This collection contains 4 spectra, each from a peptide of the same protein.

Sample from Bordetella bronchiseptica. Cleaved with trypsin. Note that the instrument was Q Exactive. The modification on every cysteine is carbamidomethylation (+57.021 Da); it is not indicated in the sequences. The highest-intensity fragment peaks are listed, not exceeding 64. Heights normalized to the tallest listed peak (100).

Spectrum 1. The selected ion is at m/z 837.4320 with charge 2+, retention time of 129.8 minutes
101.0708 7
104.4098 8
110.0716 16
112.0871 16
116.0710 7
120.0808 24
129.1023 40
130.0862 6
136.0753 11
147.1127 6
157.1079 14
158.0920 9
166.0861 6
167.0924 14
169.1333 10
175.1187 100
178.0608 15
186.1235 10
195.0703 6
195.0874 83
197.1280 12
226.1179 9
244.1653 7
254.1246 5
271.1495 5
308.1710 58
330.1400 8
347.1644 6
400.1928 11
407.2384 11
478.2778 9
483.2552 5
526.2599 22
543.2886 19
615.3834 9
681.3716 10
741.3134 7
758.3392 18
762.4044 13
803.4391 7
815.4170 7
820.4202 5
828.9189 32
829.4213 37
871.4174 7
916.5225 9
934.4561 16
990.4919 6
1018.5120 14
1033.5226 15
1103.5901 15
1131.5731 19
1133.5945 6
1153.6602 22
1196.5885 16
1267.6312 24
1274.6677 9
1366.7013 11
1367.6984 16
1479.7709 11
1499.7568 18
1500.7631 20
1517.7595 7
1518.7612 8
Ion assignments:
101.0708 imm. Q
112.0871 imm. R-NH3
120.0808 imm. F
157.1079 y1-H2O
158.0920 y1-NH3
175.1187 y1
254.1246 b2-NH3
271.1495 b2
330.1400 y3-NH3
347.1644 y3
400.1928 b3
526.2599 y5-NH3
543.2886 y5
741.3134 b6-NH3
758.3392 b6
803.4391 y7
828.9189 parent-NH3(2+)
829.4213 parent-NH3(2+) iso1
871.4174 b7
916.5225 y8
1131.5731 b9
1274.6677 y11
1366.7013 b12-H2O
1367.6984 b12-NH3
1499.7568 b13
1500.7631 b13 iso1
1517.7595 y13
1518.7612 y13 iso1
Potential peptides:
* RNETQEIFIPVGDR [confident, 99%]
Further peaks fit a co-eluting peptide: GHLVAYVGDVVGTGSSR (2+, m/z 837.43): b2 195.0874, b3 308.1710, b4 407.2384, b5 478.2778, y8 762.4044, y10 934.4561, y11 1033.5226, y12 1196.5885, y13 1267.6312, y15 1479.7709

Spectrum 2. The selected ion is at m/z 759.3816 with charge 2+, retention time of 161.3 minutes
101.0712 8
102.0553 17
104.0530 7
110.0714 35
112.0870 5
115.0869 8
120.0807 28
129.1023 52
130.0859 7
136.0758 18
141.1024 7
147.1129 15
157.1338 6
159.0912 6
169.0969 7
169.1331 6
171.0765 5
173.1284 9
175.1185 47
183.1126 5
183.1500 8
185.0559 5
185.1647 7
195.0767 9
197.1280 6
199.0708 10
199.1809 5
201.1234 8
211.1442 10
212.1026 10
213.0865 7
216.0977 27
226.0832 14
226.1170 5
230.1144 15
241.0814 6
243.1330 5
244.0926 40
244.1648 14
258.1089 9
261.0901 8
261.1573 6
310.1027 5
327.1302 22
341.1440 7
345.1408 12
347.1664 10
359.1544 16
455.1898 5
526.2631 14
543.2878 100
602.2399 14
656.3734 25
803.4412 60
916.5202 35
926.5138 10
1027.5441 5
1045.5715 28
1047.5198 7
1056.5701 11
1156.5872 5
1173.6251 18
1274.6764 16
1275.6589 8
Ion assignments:
101.0712 imm. Q
102.0553 imm. E
112.0870 imm. R-NH3
120.0807 imm. F
169.1331 int PV-CO
175.1185 y1
183.1500 int IP-CO
197.1280 int PV
211.1442 int IP
212.1026 int TQ-H2O
216.0977 a2
226.0832 b2-H2O
230.1144 int TQ
243.1330 int EI
244.0926 b2
258.1089 int QE
261.1573 int IF
327.1302 b3-H2O
341.1440 int ETQ-H2O
345.1408 b3
347.1664 y3
359.1544 int ETQ
455.1898 b4-H2O
526.2631 y5-NH3
543.2878 y5
602.2399 b5
656.3734 y6
803.4412 y7
916.5202 y8
1027.5441 y9-H2O
1045.5715 y9
1156.5872 y10-NH3
1173.6251 y10
1274.6764 y11
Potential peptides:
* NETQEIFIPVGDR [confident, 99%]

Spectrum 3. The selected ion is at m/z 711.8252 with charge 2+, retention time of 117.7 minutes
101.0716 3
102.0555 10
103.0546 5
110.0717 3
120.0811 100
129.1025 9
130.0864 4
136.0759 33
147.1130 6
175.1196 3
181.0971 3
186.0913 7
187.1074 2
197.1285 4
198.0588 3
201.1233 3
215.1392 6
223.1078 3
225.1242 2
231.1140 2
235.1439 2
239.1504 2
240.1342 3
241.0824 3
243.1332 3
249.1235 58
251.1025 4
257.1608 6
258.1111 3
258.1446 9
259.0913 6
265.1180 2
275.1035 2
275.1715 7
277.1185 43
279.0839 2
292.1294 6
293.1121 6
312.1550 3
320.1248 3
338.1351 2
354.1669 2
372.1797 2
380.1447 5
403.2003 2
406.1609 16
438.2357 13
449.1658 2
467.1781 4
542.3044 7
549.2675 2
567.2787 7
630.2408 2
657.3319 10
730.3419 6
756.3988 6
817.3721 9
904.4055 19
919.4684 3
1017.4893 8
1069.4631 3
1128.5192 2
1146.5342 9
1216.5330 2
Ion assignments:
101.0716 imm. Q
102.0555 imm. E
120.0811 imm. F
129.1025 y1-H2O
130.0864 y1-NH3
136.0759 imm. Y
147.1130 y1
201.1233 int LS
215.1392 int EL-CO
223.1078 int SY-CO
225.1242 int EL-H2O
241.0824 int EE-H2O
243.1332 int EL
249.1235 a2
251.1025 int SY
257.1608 y2-H2O
258.1446 y2-NH3
259.0913 int EE
265.1180 int YE-CO
275.1035 int YE-H2O
275.1715 y2
277.1185 b2
292.1294 int YQ
293.1121 int YE
320.1248 int SSY-H2O
338.1351 int SSY
354.1669 int EEL-H2O
372.1797 int EEL
380.1447 int SYE
406.1609 b3
438.2357 y3
467.1781 int SSYE
549.2675 y4-H2O
567.2787 y4
730.3419 y5
817.3721 y6
904.4055 y7
1017.4893 y8
1128.5192 y9-H2O
1146.5342 y9
Potential peptides:
* FEELSSYEYQK [confident, 99%]

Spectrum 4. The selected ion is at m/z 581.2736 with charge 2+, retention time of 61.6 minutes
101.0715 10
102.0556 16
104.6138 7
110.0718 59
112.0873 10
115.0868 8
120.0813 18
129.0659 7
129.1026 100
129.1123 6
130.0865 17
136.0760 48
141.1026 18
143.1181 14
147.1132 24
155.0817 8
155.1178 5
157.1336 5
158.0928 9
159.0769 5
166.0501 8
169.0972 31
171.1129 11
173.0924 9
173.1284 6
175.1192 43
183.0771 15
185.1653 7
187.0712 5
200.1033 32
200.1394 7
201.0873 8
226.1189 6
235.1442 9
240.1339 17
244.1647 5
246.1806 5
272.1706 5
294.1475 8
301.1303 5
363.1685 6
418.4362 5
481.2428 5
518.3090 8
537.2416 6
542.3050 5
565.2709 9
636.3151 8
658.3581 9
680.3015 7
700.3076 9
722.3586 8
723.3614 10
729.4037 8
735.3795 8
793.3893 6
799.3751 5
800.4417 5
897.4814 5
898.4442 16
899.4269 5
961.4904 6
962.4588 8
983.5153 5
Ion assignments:
101.0715 imm. Q
112.0873 imm. R-NH3
129.1123 imm. R
136.0760 imm. Y
158.0928 y1-NH3
175.1192 y1
183.0771 b2-NH3
200.1033 b2
363.1685 b3
537.2416 y4
636.3151 y5-CH4SO
700.3076 y5
735.3795 y6-CH4SO
799.3751 y6
898.4442 y7-CH4SO
962.4588 y7
Potential peptides:
* AQYVYTM(+15.99)NR [confident, 99%]

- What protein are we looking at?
  Energy-dependent translational throttle protein EttA (ettA, A0ABR4RAQ5).

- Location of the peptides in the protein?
  AQYVYTMNR (2-10), FEELSSYEYQK (297-307), RNETQEIFIPVGDR (308-321), NETQEIFIPVGDR (309-321).

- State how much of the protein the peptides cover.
  34 of its 557 residues (6%).